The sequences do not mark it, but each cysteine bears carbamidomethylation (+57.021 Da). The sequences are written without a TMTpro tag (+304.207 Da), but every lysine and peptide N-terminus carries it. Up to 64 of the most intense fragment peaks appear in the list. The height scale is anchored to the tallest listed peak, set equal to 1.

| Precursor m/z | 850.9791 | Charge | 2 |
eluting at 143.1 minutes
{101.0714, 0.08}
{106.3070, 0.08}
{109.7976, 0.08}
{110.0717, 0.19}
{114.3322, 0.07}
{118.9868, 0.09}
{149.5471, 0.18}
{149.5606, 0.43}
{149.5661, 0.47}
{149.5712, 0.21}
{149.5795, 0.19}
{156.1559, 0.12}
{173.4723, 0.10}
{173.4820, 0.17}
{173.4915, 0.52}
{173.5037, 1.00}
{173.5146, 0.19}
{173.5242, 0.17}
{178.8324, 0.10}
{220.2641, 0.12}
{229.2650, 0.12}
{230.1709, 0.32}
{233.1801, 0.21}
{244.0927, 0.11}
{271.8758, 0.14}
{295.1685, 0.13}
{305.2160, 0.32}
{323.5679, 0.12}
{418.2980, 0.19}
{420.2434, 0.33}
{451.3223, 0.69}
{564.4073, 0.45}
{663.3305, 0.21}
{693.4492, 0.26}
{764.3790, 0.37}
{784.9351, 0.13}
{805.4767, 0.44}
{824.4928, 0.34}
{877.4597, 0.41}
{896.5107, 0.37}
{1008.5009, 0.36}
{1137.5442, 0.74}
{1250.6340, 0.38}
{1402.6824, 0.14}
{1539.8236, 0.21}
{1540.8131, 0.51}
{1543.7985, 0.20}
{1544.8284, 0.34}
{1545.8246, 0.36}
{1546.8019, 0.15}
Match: DNETLMELK
Confidence: very likely, 90%
Calculated monoisotopic mass: 1699.9312 Da
Error: +7.3 ppm
Matched intensity: 36%
Backbone bonds with an ion: 7 of 8
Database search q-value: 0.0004
Protein match: Tropomodulin-3 (Tmod3, Q9JHJ0)
Position in protein: 281-289
Species: Mus musculus
Residues whose order the peaks leave open: N2-E3
Ions assigned:
451.3223,y1
564.4073,y2
693.4492,y3
824.4928,y4
420.2434,b1
663.3305,b3
764.3790,b4
877.4597,b5
1008.5009,b6
1137.5442,b7
1250.6340,b8
305.2160,cleaved tag

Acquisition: The sample derives from Mus musculus. enzyme=trypsin. The peptide ions were fragmented by HCD; the mass spectrometer was Orbitrap Fusion.